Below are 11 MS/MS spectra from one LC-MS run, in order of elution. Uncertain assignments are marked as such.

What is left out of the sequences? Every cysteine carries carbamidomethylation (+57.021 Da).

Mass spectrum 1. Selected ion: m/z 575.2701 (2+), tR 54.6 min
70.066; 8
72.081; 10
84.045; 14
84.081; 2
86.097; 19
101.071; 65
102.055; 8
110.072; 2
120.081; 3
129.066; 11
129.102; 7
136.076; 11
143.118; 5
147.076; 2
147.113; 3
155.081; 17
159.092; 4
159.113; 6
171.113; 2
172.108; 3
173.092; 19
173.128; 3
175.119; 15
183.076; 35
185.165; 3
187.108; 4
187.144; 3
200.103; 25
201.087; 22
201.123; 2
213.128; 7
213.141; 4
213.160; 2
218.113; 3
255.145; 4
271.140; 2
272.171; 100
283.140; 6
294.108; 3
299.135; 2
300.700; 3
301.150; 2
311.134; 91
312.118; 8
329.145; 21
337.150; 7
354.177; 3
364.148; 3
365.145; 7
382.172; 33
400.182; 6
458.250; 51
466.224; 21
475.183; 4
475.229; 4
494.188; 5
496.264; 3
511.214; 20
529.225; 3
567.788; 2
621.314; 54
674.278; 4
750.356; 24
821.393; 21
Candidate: EAQAEYWPR
How sure: confident
Not ruled out: nothing close
Chemical formula: C52H72N14O16 | Calculated mass: 1148.5251 Da | Measured neutral mass: 1148.526 Da
Peak identities:
272.171: y2
311.134: b3-H2O
101.071: Imm-Q
621.314: y4
458.250: y3
183.076: b2-H2O
382.172: b4-H2O
200.103: internal-AQ
750.356: y5
201.087: b2
329.145: b3
466.224: y7-H2O(2+)
821.393: y6
511.214: b5-H2O
173.092: a2
175.119: y1
84.045: Imm-E-H2O
136.076: Imm-Y
312.118: b3-NH3
102.055: a1
70.066: Imm-P
400.182: b4
475.229: y7(2+)
255.145: y2-NH3
159.092: Imm-W
674.278: b6-H2O
364.148: internal-AEY
529.225: b5
172.108: internal-AQ-CO
301.150: a3
271.140: internal-AQA

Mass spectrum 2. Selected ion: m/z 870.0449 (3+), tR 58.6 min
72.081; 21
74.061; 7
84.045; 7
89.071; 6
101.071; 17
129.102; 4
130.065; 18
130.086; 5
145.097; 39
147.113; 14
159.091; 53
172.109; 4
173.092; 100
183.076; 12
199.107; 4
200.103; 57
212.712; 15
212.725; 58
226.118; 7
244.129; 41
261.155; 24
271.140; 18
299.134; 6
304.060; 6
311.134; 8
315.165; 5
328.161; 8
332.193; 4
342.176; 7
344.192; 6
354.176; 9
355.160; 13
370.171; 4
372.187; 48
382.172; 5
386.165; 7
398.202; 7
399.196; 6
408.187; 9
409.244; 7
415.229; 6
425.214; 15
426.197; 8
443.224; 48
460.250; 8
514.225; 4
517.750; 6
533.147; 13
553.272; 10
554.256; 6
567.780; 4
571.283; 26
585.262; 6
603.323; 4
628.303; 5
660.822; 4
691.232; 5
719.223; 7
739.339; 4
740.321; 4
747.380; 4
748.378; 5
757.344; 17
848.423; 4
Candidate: TAAQAQGEPCCDWVGETGSGHYVK
How sure: confident
Not ruled out: nothing close
Chemical formula: C109H162N32O39S2 | Calculated mass: 2607.1118 Da | Measured neutral mass: 2607.113 Da
Peak identities:
173.092: b2
200.103: internal-AQ
159.091: Imm-W
372.187: b4
443.224: b5
244.129: b3
145.097: a2
571.283: b6
72.081: Imm-V
271.140: internal-AAQ
757.344: b8
101.071: Imm-Q
425.214: b5-H2O
147.113: y1
533.147: internal-PCCD
355.160: b4-NH3
553.272: b6-H2O
354.176: b4-H2O
328.161: internal-QAQ
426.197: b5-NH3
226.118: b3-H2O
386.165: internal-AQGE
74.061: y1(2+)
84.045: Imm-E-H2O
409.244: y3
719.223: internal-PCCDW
342.176: internal-AAQA
517.750: y10(2+)
415.229: a5
554.256: b6-NH3
344.192: a4
399.196: internal-AQAQ
628.303: b7
130.086: y1-NH3
739.339: b8-H2O
747.380: y7
848.423: y8
129.102: y1-H2O
603.323: y5
740.321: b8-NH3
172.109: internal-AQ-CO

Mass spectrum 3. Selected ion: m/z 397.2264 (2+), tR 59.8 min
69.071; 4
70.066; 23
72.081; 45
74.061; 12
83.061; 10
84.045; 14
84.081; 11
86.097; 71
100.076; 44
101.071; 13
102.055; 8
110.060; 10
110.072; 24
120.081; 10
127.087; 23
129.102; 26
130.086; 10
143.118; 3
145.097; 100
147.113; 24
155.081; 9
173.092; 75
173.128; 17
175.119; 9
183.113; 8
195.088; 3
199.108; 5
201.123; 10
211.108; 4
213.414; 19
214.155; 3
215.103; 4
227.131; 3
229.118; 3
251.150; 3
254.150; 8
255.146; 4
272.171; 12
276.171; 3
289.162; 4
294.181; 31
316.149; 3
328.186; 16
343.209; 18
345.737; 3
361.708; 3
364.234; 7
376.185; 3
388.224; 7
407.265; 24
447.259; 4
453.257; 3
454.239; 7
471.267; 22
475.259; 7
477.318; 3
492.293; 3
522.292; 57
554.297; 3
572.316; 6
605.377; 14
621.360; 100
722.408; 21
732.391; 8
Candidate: ATVDLFK
How sure: confident
Not ruled out: nothing close
Chemical formula: C37H60N8O11 | Calculated mass: 792.4382 Da | Measured neutral mass: 792.438 Da
Peak identities:
621.360: y5
145.097: a2
173.092: b2
86.097: Imm-L/I
522.292: y4
72.081: Imm-V
294.181: y2
129.102: y1-H2O
147.113: y1
407.265: y3
722.408: y6
173.128: internal-TV-CO
328.186: internal-VDL
74.061: Imm-T
84.081: Imm-K-NH3
120.081: Imm-F
130.086: y1-NH3
201.123: internal-TV
155.081: b2-H2O
254.150: b3-H2O
183.113: internal-TV-H2O
388.224: prec-H2O(2+)
215.103: internal-VD
276.171: y2-H2O
361.708: y6(2+)
316.149: internal-TVD
376.185: internal-DLF
229.118: internal-DL

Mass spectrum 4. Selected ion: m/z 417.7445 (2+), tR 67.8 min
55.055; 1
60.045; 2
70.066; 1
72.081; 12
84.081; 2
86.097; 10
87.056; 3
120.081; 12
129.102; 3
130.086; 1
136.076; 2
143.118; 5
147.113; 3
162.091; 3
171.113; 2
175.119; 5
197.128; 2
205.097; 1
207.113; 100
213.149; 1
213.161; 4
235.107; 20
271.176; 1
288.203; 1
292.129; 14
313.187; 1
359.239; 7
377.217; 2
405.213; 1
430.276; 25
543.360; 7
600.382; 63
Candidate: SFGLAAIR
How sure: confident
Not ruled out: nothing close
Chemical formula: C38H63N11O10 | Calculated mass: 833.4759 Da | Measured neutral mass: 833.474 Da
Peak identities:
207.113: a2
600.382: y6
430.276: y4
235.107: b2
292.129: b3
120.081: Imm-F
86.097: Imm-L/I
359.239: y3
543.360: y5
175.119: y1
143.118: internal-GL-CO
60.045: a1
171.113: internal-GL
377.217: a4
288.203: y2
205.097: internal-FG
271.176: y2-NH3
405.213: b4
313.187: internal-GLAA

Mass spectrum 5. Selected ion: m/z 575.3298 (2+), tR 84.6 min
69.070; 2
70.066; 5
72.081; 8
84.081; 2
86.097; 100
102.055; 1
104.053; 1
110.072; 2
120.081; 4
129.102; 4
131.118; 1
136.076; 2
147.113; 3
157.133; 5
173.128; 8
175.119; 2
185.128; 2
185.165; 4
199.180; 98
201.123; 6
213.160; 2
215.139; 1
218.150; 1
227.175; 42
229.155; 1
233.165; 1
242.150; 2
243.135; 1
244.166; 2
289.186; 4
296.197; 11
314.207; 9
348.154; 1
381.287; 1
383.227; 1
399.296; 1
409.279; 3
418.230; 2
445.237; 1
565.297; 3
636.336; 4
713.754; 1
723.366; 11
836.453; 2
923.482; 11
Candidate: IISISAFEAAK
How sure: confident
Not ruled out: nothing close
Chemical formula: C53H88N12O16 | Calculated mass: 1148.6441 Da | Measured neutral mass: 1148.645 Da
Peak identities:
86.097: Imm-L/I
199.180: a2
227.175: b2
723.366: y7
296.197: b3-H2O
923.482: y9
314.207: b3
201.123: y2-NH3
289.186: y3
120.081: Imm-F
129.102: y1-H2O
636.336: y6
565.297: y5
409.279: b4-H2O
147.113: y1
836.453: y8
418.230: y4
84.081: Imm-K-NH3
102.055: Imm-E
218.150: y2
348.154: internal-AFE

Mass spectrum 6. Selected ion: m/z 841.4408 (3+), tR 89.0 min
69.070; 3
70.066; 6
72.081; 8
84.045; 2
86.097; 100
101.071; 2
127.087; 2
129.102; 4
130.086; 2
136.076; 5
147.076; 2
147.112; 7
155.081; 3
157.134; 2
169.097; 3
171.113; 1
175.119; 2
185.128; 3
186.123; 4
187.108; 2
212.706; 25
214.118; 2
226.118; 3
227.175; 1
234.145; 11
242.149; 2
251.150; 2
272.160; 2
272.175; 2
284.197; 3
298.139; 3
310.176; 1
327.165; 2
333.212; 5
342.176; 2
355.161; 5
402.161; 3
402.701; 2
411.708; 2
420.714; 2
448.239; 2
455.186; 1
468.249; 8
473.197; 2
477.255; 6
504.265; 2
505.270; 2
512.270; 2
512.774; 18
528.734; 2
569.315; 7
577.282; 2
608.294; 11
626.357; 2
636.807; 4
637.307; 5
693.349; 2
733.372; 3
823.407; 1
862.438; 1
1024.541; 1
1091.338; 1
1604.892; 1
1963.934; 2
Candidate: HLSSLNTSIAIIGPAEGQGVEDVSK
How sure: confident
Not ruled out: nothing close
Chemical formula: C108H180N30O39 | Calculated mass: 2521.3024 Da | Measured neutral mass: 2521.301 Da
Peak identities:
86.097: Imm-L/I
512.774: b10(2+)
608.294: y12(2+)
234.145: y2
468.249: b9-H2O(2+)
72.081: Imm-V
569.315: b11(2+)
147.112: y1
70.066: Imm-P
477.255: b9(2+)
637.307: y13(2+) M+1
355.161: internal-GPAE
333.212: y3
636.807: y13(2+)
129.102: y1-H2O
185.128: internal-IA
284.197: internal-IIG
733.372: y7
298.139: internal-PAE
155.081: internal-GP
169.097: internal-PA
226.118: internal-GPA
411.708: b8-H2O(2+)
157.134: internal-IA-CO
84.045: Imm-E-H2O
577.282: y5
251.150: b2
101.071: Imm-Q
187.108: internal-VS
342.176: internal-GQGV
693.349: y14(2+)
130.086: y1-NH3
448.239: y4
127.087: internal-GP-CO
504.265: b10-NH3(2+)
420.714: b8(2+)
272.160: internal-SIA
1024.541: b10
171.113: internal-IG
227.175: internal-II

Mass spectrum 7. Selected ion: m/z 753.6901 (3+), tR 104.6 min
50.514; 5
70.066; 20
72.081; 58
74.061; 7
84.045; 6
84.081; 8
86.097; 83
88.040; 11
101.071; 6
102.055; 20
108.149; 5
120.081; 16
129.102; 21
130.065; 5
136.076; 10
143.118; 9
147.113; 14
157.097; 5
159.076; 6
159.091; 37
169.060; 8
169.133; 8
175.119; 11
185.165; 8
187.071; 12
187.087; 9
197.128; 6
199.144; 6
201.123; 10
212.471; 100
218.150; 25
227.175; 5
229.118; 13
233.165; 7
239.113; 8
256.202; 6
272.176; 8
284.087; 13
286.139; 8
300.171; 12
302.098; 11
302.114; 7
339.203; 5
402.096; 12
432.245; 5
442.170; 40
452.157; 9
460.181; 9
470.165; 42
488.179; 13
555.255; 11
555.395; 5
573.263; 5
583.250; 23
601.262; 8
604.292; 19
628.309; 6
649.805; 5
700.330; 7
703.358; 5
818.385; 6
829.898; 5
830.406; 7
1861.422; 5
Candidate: EGDWILFTHEGGVDVGDVDAK
How sure: confident
Not ruled out: nothing close
Chemical formula: C100H147N25O35 | Calculated mass: 2258.0491 Da | Measured neutral mass: 2258.048 Da
Peak identities:
86.097: Imm-L/I
72.081: Imm-V
470.165: b4-H2O
159.091: Imm-W
218.150: y2
583.250: b5-H2O
129.102: y1-H2O
102.055: a1
604.292: y6
120.081: Imm-F
147.113: y1
284.087: b3-H2O
488.179: b4
300.171: internal-WI
187.071: b2
302.098: b3
88.040: Imm-D
201.123: y2-NH3
460.181: a4
286.139: internal-VDA
272.176: internal-WI-CO
169.060: b2-H2O
239.113: internal-TH
601.262: b5
84.081: Imm-K-NH3
302.114: internal-DW
830.406: y16(2+) M+1
74.061: y1(2+)
818.385: y8
84.045: Imm-E-H2O
159.076: a2
157.097: internal-GV
573.263: a5
227.175: internal-IL
432.245: y4
703.358: y7
829.898: y16(2+)

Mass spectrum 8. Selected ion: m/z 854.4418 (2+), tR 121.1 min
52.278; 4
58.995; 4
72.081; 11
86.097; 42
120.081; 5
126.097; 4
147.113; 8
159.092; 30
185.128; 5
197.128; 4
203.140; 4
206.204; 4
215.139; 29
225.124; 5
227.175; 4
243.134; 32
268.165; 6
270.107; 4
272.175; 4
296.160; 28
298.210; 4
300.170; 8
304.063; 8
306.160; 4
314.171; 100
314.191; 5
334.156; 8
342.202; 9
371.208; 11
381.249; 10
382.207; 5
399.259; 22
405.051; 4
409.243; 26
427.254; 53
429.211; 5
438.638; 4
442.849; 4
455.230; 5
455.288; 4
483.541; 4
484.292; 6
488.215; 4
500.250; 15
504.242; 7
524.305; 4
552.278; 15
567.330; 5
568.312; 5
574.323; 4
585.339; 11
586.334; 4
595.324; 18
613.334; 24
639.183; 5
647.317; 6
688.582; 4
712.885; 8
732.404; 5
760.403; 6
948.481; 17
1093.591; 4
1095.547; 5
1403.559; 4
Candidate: EIALWFPEGINQYK
How sure: confident
Not ruled out: nothing close
Chemical formula: C82H118N18O22 | Calculated mass: 1706.8668 Da | Measured neutral mass: 1706.869 Da
Peak identities:
314.171: b3
427.254: b4
86.097: Imm-L/I
243.134: b2
159.092: Imm-W
215.139: a2
296.160: b3-H2O
409.243: b4-H2O
613.334: b5
399.259: a4
595.324: b5-H2O
948.481: y8
552.278: y4
585.339: a5
371.208: internal-ALW
147.113: y1
300.170: internal-LW
334.156: internal-WF
484.292: internal-IALW
760.403: b6
1095.547: y9
732.404: a6
225.124: b2-H2O
120.081: Imm-F
185.128: internal-IA
306.160: internal-WF-CO
272.175: internal-LW-CO
298.210: internal-IAL

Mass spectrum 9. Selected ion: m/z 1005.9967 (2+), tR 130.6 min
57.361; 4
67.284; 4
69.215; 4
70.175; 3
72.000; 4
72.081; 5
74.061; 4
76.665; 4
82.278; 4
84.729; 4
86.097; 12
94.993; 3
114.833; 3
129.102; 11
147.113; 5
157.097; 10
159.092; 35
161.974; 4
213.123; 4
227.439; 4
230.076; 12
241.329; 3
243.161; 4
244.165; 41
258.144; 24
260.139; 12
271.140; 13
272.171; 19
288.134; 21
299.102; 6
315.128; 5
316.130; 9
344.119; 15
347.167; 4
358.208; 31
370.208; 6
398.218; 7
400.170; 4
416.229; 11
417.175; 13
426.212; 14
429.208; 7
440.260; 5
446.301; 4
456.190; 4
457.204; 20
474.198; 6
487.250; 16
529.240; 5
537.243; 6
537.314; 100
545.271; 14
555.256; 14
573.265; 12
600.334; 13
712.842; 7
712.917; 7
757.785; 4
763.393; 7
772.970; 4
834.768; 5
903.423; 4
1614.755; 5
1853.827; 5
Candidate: GVTWEGQTLFEYLENPK
How sure: confident
Not ruled out: nothing close
Chemical formula: C93H135N21O29 | Calculated mass: 2009.9735 Da | Measured neutral mass: 2009.979 Da
Peak identities:
244.165: y2
159.092: Imm-W
358.208: y3
258.144: b3
487.250: y4
426.212: b4-H2O
555.256: b5-H2O
545.271: a5
417.175: internal-TWE
600.334: y5
573.265: b5
86.097: Imm-L/I
129.102: a2
157.097: b2
763.393: y6
474.198: internal-TWEG
315.128: internal-EGQ
72.081: Imm-V
147.113: y1
74.061: Imm-T

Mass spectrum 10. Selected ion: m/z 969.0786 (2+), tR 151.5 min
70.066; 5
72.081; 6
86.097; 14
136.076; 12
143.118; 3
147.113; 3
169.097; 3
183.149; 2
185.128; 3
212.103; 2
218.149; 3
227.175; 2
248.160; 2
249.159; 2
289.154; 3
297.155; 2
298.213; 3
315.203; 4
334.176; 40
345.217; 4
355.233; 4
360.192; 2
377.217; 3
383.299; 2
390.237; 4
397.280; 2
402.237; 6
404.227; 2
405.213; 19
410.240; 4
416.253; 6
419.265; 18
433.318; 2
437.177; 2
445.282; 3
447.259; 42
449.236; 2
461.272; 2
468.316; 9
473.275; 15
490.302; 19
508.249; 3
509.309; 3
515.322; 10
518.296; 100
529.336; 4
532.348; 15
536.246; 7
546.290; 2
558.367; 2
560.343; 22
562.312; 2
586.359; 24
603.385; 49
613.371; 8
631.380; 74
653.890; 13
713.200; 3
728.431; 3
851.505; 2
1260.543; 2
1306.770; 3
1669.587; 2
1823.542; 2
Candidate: LGYLLAPPPLVQILSNTK
How sure: confident
Not ruled out: nothing close
Chemical formula: C92H153N21O24 | Calculated mass: 1936.1397 Da | Measured neutral mass: 1936.143 Da
Peak identities:
631.380: b6
603.385: a6
447.259: b4
334.176: b3
560.343: b5
419.265: a4
532.348: a5
86.097: Imm-L/I
653.890: y12(2+)
136.076: Imm-Y
613.371: b6-H2O
72.081: Imm-V
70.066: Imm-P
355.233: internal-QIL
390.237: internal-YLL
147.113: y1
298.213: internal-LLA
728.431: b7
143.118: a2
1306.770: y12
248.160: y2
461.272: internal-YLLA
449.236: y4

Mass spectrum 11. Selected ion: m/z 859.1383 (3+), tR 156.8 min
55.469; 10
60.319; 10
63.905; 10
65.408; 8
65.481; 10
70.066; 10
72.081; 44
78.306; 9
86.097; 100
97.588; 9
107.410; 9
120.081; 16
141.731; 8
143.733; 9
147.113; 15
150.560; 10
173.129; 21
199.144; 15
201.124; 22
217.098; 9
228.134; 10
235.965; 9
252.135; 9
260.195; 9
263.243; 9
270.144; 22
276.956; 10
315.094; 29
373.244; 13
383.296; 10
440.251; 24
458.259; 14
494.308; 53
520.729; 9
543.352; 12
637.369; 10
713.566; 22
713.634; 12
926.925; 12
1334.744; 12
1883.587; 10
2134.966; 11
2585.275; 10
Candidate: LSSLGLPTNLESESDLQALIPHIK
How sure: possible
Not ruled out: nothing close
Measured neutral mass: 2574.393 Da
Peak identities:
86.097: Imm-L/I
494.308: y4
440.251: b5-H2O
201.124: b2
270.144: b3-H2O
173.129: a2
147.113: y1
458.259: b5
70.066: Imm-P
228.134: internal-NL
260.195: y2

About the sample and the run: This one is from Cryptococcus neoformans VNI. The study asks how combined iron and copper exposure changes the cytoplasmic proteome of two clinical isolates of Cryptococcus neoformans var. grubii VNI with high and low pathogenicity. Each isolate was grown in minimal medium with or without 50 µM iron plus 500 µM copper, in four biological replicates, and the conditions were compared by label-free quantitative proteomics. Sample conditions: strain: clinical isolate 2807 (VNI); material: cytoplasmic protein extract of yeast cells; medium: minimal medium. The proteins were cleaved with trypsin. Acquisition was done on Q Exactive HF.